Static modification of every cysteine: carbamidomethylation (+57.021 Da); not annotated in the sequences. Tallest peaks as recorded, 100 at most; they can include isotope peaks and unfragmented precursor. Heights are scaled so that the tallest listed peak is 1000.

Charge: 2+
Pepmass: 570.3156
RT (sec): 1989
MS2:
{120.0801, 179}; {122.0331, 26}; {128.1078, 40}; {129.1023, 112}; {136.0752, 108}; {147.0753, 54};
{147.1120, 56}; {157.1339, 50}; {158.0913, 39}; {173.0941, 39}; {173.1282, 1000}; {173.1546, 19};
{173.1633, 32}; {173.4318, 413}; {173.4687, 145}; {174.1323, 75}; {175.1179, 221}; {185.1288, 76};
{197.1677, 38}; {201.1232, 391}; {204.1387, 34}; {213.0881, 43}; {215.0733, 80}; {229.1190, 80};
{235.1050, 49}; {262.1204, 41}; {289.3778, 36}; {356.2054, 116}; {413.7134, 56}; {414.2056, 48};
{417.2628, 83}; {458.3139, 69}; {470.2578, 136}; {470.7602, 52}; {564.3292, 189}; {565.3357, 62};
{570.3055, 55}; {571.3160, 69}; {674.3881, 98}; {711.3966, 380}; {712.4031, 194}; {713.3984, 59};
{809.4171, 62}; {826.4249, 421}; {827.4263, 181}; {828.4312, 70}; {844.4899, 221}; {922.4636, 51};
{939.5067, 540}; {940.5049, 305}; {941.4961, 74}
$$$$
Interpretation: SILDFFNKR (prob. 99%)
Formula: C53H82N14O14; Matched intensity: 68%; Bond coverage: 6 of 8; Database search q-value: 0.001; Source protein: DNA replication and repair protein RecF (recF, D5RE76); Residues: 327-335; Species: Fusobacterium nucleatum; Order not shown by the fragments: S1-I2, N7-K8
Assigned peaks: immonium F at 120.08; y1-NH3 at 158.09; a2 at 173.13; y1 at 175.12; b2 at 201.12; int(LD) at 229.12; int(FN) at 262.12; y5++ at 356.21; y6++ at 413.71; y3 at 417.26; y7++ at 470.26; y7++ iso1 at 470.76; y4 at 564.33; y4 iso1 at 565.34; y5 at 711.40; y5 iso1 at 712.40; y6 at 826.42; y6 iso1 at 827.43; y6 iso2 at 828.43; y7-NH3 at 922.46; y7 at 939.51; y7 iso1 at 940.50

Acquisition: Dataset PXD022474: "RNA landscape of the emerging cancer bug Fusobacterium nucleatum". Taxon: Fusobacterium nucleatum subsp. nucleatum ATCC 23726. Recorded for this sample: strain: ATCC 23726. Digestion: trypsin. Fragment spectra were generated by HCD and measured on Orbitrap Fusion.